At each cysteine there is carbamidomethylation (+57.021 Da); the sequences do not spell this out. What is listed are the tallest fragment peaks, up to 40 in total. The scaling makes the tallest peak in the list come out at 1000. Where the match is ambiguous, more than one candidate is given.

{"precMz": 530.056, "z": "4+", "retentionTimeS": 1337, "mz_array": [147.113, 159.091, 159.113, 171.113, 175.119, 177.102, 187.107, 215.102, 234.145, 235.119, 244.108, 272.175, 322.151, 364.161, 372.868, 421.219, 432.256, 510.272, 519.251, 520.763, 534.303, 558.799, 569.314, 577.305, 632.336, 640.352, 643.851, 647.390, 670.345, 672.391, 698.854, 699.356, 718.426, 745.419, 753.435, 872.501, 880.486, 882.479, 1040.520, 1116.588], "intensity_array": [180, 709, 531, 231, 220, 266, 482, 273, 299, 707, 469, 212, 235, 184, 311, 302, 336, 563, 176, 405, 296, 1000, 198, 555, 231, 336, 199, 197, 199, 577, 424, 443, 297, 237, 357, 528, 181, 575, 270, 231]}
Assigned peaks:
175.119 → y_1
432.256 → y_4
569.314 → y_5
640.352 → y_6
753.435 → y_7
882.479 → y_8
510.272 → y_9++
1116.588 → y_10
558.799 → y_10++
372.868 → y_10+++
643.851 → y_12++
322.151 → b_3
421.219 → b_4
534.303 → b_5
647.390 → b_6
718.426 → b_7
364.161 → internal-PHE
Putative IDs:
1. PSHVLLAIGLPHEIAHGSLR: 99%
Calculated monoisotopic mass: 2116.1905 Da
Cleavages seen: 14 of 19
Cleavage: one end was not made by the enzyme

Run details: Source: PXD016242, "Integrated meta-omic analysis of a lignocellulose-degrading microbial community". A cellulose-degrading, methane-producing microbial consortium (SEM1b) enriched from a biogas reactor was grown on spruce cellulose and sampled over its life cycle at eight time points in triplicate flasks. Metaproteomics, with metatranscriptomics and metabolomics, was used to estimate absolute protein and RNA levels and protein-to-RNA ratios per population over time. Sample conditions: organism: SEM1b microbial consortium (Ruminiclostridium thermocellum, Coprothermobacter proteolyticus, Methanothermobacter thermautotrophicus and others); material: cells from culture; medium: spruce cellulose medium; time: 13 h. The sample was digested using trypsin. Mass spectrometer Q Exactive, fragmentation HCD.